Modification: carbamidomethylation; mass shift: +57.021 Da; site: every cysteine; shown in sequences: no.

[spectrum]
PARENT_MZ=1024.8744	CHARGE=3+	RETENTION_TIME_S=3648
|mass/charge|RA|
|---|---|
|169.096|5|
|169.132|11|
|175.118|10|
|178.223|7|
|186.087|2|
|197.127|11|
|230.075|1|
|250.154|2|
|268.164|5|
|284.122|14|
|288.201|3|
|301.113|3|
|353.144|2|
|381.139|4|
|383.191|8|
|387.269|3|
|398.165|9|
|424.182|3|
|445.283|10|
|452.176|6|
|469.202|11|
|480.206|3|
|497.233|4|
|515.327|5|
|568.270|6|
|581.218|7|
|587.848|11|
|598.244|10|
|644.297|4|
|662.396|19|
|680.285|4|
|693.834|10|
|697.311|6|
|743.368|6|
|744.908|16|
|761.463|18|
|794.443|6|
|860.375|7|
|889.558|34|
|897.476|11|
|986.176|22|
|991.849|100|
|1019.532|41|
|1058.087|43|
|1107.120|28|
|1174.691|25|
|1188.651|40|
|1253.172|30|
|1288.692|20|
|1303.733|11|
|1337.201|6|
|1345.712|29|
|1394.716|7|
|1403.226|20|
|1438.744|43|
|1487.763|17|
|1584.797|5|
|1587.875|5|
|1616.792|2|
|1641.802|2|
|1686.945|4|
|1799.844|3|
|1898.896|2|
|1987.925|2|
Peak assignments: 169.096 is int PA; 169.132 is a2; 175.118 is y1; 186.087 is int NA; 197.127 is b2; 230.075 is int DN; 250.154 is b3-H2O; 268.164 is b3; 284.122 is int PAD; 288.201 is y2; 301.113 is int ADN; 383.191 is b4; 387.269 is y3; 398.165 is int PADN; 445.283 is y7^2; 469.202 is int PADNA; 480.206 is b5-NH3; 497.233 is b5; 515.327 is y4; 568.270 is b6; 587.848 is y10^2; 598.244 is int PADNAE; 662.396 is y5; 680.285 is b7-NH3; 693.834 is b13^2; 697.311 is b7; 743.368 is b14^2; 744.908 is y13^2; 761.463 is y6; 794.443 is y14^2; 860.375 is b8; 889.558 is y7; 991.849 is y27^3; 1107.120 is y20^2; 1174.691 is y10; 1188.651 is y21^2; 1253.172 is y22^2; 1288.692 is y23^2; 1303.733 is y11; 1337.201 is y24-NH3^2; 1345.712 is y24^2; 1394.716 is y25-NH3^2; 1403.226 is y25^2; 1438.744 is y26^2; 1584.797 is b15; 1587.875 is y14; 1641.802 is b16; 1686.945 is y15
Peptide call: VPADNAEYVGVRDVVGQEGLDKVFQVLR
Certainty: confident
Intensity explained: 79%
Bond coverage: 21 of 27
From protein: RNA polymerase-binding transcription factor CarD (carD, A0R561)
Position in protein: 48-75
Protein's organism: Mycolicibacterium smegmatis
Observed mass: 3071.601 Da
Stretches of unproven order: V9-D13, G19-D21

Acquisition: The sample comes from Mycolicibacterium smegmatis. Sample details: material: cells; genotype: CarD-FLAG; treatment: anhydrotetracycline induction; dose: 1 ng/mL anhydrotetracycline; time: exponential phase (6 h); medium: Middlebrook 7H9 with 0.2% glycerol and 0.05% Tween 80; extract: anti-FLAG immunoprecipitation eluate. Digestion protease: trypsin. Fragmentation by HCD; spectra measured on Orbitrap Fusion Lumos.